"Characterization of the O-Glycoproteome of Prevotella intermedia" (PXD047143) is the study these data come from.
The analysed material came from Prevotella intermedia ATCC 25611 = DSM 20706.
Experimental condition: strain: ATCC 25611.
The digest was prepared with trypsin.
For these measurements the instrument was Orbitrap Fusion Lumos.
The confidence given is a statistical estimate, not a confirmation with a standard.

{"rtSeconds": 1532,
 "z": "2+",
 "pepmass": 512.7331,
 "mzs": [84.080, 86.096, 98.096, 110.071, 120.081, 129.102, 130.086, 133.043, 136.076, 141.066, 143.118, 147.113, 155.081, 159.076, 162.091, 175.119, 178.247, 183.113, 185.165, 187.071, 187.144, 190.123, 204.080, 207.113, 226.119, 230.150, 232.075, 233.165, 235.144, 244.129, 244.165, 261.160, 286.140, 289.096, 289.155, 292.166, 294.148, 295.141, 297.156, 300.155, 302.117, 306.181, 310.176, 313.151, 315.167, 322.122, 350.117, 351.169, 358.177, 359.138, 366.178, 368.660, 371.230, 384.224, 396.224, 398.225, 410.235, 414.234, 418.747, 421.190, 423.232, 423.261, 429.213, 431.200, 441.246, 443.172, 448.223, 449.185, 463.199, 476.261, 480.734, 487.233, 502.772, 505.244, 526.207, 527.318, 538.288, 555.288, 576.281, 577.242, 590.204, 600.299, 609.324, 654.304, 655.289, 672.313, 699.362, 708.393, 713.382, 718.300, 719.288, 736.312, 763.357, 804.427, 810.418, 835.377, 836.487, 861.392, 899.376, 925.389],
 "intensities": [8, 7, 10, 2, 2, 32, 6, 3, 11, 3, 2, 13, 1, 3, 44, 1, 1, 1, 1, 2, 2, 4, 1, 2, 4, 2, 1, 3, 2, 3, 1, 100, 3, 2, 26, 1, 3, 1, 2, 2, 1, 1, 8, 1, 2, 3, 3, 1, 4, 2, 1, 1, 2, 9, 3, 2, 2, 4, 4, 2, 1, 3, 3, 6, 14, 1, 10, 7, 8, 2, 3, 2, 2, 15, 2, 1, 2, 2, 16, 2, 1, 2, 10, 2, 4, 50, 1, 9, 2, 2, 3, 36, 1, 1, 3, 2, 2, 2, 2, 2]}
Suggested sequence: (+26)-VYC(cam)AGPGM(ox)K (possible)
Peak assignments: 84.08 = immonium K-NH3, 98.10 = a1, 129.10 = y1-H2O, 130.09 = y1-NH3, 133.04 = immonium C(cam), 136.08 = immonium Y, 147.11 = y1, 155.08 = int. GP, 204.08 = int. C(cam)A-CO, 226.12 = int. AGP, 230.15 = y2-CH4SO, 232.08 = int. C(cam)A, 261.16 = a2, 289.10 = int. C(cam)AG, 289.16 = b2, 294.15 = y2, 302.12 = int. PGM(ox), 351.17 = y3, 359.14 = int. GPGM(ox), 368.66 = y7²⁺, 384.22 = y4-CH4SO, 421.19 = a3, 431.20 = y4-NH3, 441.25 = y5-CH4SO, 448.22 = y4, 449.19 = b3, 480.73 = precursor-CH4SO²⁺, 505.24 = y5, 576.28 = y6, 577.24 = b5, 672.31 = y7-CH4SO, 719.29 = y7-NH3, 736.31 = y7, 835.38 = y8-CH4SO, 899.38 = y8